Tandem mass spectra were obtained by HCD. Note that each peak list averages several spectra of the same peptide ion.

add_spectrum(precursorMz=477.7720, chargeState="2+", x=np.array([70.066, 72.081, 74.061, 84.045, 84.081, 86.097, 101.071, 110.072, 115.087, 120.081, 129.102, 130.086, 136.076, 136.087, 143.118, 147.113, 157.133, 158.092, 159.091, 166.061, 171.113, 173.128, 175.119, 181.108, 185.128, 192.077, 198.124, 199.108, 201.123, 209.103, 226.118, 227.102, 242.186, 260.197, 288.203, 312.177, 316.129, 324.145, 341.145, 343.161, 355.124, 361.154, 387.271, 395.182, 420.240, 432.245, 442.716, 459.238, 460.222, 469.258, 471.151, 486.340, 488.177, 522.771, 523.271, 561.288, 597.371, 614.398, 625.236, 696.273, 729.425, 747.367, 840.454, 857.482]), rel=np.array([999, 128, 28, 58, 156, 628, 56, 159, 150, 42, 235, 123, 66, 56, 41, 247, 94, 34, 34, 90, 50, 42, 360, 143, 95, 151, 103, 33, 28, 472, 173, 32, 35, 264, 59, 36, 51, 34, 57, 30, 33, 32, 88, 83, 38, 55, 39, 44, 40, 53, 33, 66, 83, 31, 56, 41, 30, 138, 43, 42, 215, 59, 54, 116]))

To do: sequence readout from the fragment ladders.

The precursor sits at m/z 477.7720 with charge 2+, so the neutral mass is 953.529 Da.

y series | from C-terminus | start H2O + H+ (19.018):
y1 175.119: +156.101 = R
y2 288.203: +113.084 = L/I
y3 387.271: +99.068 = V
y4 486.340: +99.069 = V
y5 614.398: +128.058 = Q
y6 729.425: +115.027 = D
y7 857.482: +128.057 = Q
Spacing between the final y ion and MH+: 97.05 = P

b series, N-terminal residue first, counted from a proton (1.007):
b2 226.118: +225.111 = maybe P + Q; order not shown
b3 341.145: +115.027 = D

The peptide that matches is PQDQVVLR, with a calculated mass of 953.529 Da. The steps do not tell L from I, so the letters chosen there are not shown by the ladders.

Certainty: 99%
Ions assigned:
ion	m/z
y1	175.119
y2	288.203
y3	387.271
y4	486.340
y5	614.398
y6	729.425
y7	857.482
b2	226.118
b3	341.145
y1-NH3	158.092
y5-NH3	597.371
y7-NH3	840.454
y7-H2O 2+	420.240
a2	198.124
p-NH3 2+	469.258
int. DQV	343.161
imm P	70.066
imm V	72.081
imm Q-NH3	84.045
imm L/I	86.097
imm Q	101.071